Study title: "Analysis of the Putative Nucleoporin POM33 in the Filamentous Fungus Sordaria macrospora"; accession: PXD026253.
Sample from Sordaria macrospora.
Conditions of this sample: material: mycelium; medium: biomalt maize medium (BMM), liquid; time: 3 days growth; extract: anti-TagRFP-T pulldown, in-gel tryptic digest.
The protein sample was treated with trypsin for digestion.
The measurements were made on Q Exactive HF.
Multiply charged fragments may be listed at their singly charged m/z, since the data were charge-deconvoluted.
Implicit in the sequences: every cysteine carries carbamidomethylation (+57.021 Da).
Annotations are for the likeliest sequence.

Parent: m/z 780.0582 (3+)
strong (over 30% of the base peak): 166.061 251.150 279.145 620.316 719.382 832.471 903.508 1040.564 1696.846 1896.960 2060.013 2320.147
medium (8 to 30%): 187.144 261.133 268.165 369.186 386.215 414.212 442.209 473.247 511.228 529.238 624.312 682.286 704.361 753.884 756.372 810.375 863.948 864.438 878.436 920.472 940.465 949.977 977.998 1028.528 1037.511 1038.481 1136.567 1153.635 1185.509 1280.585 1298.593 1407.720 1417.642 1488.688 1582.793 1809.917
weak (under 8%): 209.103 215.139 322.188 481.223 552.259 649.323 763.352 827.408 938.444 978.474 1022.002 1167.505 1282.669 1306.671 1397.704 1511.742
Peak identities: 386.215 (y3) | 473.247 (y4) | 620.316 (y5) | 719.382 (y6) | 832.471 (y7) | 903.508 (y8) | 1040.564 (y9) | 1153.635 (y10) | 1282.669 (y11) | 1397.704 (y12) | 1511.742 (y13) | 1582.793 (y14) | 1696.846 (y15) | 1809.917 (y16) | 1896.960 (y17) | 2060.013 (y18) | 166.061 (b1) | 279.145 (b2) | 442.209 (b3) | 529.238 (b4) | 756.372 (b6) | 827.408 (b7) | 414.212 (b7++) | 1185.509 (b10) | 1298.593 (b11) | 369.186 (y3-NH3) | 940.465 (y17-NH3++) | 1022.002 (y18-NH3++) | 261.133 (b2-H2O) | 511.228 (b4-H2O) | 624.312 (b5-H2O) | 810.375 (b7-NH3) | 1038.481 (b9-H2O) | 1167.505 (b10-H2O) | 1280.585 (b11-H2O) | 1417.642 (b12-H2O) | 1488.688 (b13-H2O) | 251.150 (a2) | 209.103 (internal HA) | 322.188 (internal IHA)
Peptide: [Formyl]-HLYSLNANDEIHALVFSPNR [90%]
Modified residues: formylation on the N-terminus; Elemental formula: C104H156N30O32; Monoisotopic mass: 2337.1502 Da; Matched intensity: 78%; Protein: Guanine nucleotide-binding protein subunit beta-like protein (SMACR_07639, A0A8S9A073); Protein's organism: Sordaria macrospora; Observed mass: 2337.153 Da